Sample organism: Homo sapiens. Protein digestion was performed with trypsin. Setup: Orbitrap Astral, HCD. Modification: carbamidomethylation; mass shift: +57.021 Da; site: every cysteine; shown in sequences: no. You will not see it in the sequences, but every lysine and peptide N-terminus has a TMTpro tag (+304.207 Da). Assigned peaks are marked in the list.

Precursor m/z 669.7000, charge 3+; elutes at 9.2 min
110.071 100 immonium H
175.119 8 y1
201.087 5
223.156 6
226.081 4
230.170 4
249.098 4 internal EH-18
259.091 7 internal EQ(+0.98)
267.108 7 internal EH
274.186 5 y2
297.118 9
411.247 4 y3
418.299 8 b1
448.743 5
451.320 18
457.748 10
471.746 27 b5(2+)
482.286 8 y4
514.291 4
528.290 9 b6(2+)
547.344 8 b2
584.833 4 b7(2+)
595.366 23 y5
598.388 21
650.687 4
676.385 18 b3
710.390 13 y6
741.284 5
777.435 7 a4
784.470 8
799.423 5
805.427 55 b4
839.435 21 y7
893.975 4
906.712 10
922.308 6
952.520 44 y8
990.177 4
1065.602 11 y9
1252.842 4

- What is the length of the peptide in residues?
  The peptide has 14 residues.

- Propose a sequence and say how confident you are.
  1) LEQ(+0.98)EHLLEDIAHVR, probability 0.99